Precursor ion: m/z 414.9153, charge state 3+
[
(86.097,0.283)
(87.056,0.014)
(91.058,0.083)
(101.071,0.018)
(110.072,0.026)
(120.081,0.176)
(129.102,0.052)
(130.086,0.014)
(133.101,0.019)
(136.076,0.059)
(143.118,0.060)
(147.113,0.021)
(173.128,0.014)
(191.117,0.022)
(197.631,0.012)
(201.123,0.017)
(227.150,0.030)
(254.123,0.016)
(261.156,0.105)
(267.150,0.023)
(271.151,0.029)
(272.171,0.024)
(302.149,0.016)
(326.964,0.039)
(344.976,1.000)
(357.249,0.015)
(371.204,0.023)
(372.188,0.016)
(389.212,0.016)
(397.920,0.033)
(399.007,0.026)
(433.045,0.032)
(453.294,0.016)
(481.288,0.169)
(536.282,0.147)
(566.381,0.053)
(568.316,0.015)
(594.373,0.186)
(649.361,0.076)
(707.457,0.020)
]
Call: NRPILIFQGGK
Conf.: very strong
Modifications: none; Chemical formula: C57H95N17O14; Precursor mass error: -0.3 ppm; Observed mass: 1241.724 Da; Cleavage: one end was not made by the enzyme; Stretches of unproven order: N1-R2, P3-I4
Fragment matches: imm(L/I) = 86.097, a1+ = 87.056, imm(Q) = 101.071, imm(F) = 120.081, y1-H2O+ = 129.102, y1-NH3+ = 130.086, y1+ = 147.113, b2-NH3+ = 254.123, y3+ = 261.156, b2+ = 271.151, y4-H2O+ = 371.204, y4-NH3+ = 372.188, y4+ = 389.212, a4+ = 453.294, b4+ = 481.288, y5+ = 536.282, a5+ = 566.381, b5+ = 594.373, y6+ = 649.361, b6+ = 707.457

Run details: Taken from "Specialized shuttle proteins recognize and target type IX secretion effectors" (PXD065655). Taxonomy: Flavobacterium johnsoniae. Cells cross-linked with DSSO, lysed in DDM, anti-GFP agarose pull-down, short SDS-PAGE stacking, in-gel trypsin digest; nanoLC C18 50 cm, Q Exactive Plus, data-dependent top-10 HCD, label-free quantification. Recorded for this sample: strain: CJ1827 (streptomycin-resistant derivative of ATCC 17061); material: cell lysate; medium: Casitone Yeast Extract (CYE); extract: anti-GFP co-immunoprecipitation after DSSO cross-linking. The digest was prepared with trypsin. Spectra from Q Exactive Plus. Note that fragments of known charge are reported as if singly charged.